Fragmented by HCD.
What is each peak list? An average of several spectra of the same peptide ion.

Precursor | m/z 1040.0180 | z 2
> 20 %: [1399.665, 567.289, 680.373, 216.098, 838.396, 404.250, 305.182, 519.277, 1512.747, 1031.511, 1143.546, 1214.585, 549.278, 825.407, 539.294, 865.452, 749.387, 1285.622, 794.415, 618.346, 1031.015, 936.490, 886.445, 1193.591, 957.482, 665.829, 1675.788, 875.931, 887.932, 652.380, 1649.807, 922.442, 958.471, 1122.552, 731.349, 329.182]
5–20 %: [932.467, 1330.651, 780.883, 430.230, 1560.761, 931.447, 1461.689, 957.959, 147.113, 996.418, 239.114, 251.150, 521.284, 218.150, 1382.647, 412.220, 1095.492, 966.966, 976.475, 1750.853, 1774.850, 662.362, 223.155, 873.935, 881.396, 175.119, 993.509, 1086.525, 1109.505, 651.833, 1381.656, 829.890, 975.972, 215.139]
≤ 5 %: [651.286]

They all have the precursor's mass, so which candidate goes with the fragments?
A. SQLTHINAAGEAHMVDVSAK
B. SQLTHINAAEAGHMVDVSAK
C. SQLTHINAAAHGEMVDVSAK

Chosen: A (SQLTHINAAGEAHMVDVSAK). The b and y ion matches total 43 for A, 39 for B and 37 for C.

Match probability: 0.99
What each peak is: 147.113 = y1; 218.150 = y2; 305.182 = y3; 404.250 = y4; 519.277 = y5; 618.346 = y6; 749.387 = y7; 886.445 = y8; 957.482 = y9; 1086.525 = y10; 1143.546 = y11; 1214.585 = y12; 1285.622 = y13; 1399.665 = y14; 1512.747 = y15; 1649.807 = y16; 825.407 = y16++; 1750.853 = y17; 875.931 = y17++; 932.467 = y18++; 216.098 = b2; 329.182 = b3; 430.230 = b4; 567.289 = b5; 680.373 = b6; 794.415 = b7; 865.452 = b8; 936.490 = b9; 993.509 = b10; 1122.552 = b11; 1193.591 = b12; 1330.651 = b13; 665.829 = b13++; 1461.689 = b14; 731.349 = b14++; 1560.761 = b15; 780.883 = b15++; 1675.788 = b16; 838.396 = b16++; 1774.850 = b17; 887.932 = b17++; 931.447 = b18++; 966.966 = b19++; 1381.656 = y14-H2O; 1382.647 = y14-NH3; 412.220 = b4-H2O; 549.278 = b5-H2O; 662.362 = b6-H2O; 829.890 = b16-NH3++; 922.442 = b18-H2O++; 957.959 = b19-H2O++; 539.294 = a5; 652.380 = a6; 1031.015 = precursor-H2O++; 1031.511 = precursor-NH3++; 215.139 = internal-LT; 223.155 = internal-HI-CO; 239.114 = internal-TH; 251.150 = internal-HI; 958.471 = b19-H2O++ M+1